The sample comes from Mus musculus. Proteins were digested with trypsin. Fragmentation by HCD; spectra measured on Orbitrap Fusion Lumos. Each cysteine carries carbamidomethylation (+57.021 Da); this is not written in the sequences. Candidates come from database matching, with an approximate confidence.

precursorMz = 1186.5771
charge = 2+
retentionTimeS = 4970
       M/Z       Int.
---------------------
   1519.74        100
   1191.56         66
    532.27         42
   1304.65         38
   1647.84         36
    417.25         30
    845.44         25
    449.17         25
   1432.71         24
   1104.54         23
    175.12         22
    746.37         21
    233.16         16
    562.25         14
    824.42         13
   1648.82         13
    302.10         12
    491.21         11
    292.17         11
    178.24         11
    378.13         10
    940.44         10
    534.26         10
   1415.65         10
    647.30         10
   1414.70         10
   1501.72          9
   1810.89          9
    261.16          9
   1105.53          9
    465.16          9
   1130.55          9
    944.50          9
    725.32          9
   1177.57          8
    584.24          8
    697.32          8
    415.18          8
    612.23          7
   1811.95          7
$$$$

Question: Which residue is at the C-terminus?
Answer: Arginine (R)

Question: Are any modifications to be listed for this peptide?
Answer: The answer is no.

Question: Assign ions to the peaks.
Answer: 1519.74 is y13, 1191.56 is y10, 532.27 is y4, 1304.65 is y11, 1647.84 is y14, 417.25 is y3, 845.44 is y7, 449.17 is internal FDDA, 1432.71 is y12, 1104.54 is y9, 175.12 is y1, 746.37 is y6, 233.16 is a2, 562.25 is b5, 824.42 is y14 2+, 302.10 is internal DDA, 491.21 is b4, 292.17 is internal YK, 378.13 is internal FDD, 940.44 is b8, 534.26 is a5, 647.30 is y5, 1414.70 is y12-H2O, 1501.72 is y13-H2O, 1810.89 is y15, 261.16 is b2, 465.16 is internal DDAY, 944.50 is y8, 1177.57 is prec-H2O 2+

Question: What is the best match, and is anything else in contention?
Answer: IFDDAYKSQLSCVVVDDIER [99%]

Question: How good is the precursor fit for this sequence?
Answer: Expected m/z 1186.5756; deviation +1.3 ppm.

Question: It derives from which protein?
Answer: Vesicle-fusing ATPase (Nsf, P46460), residues 588 to 607.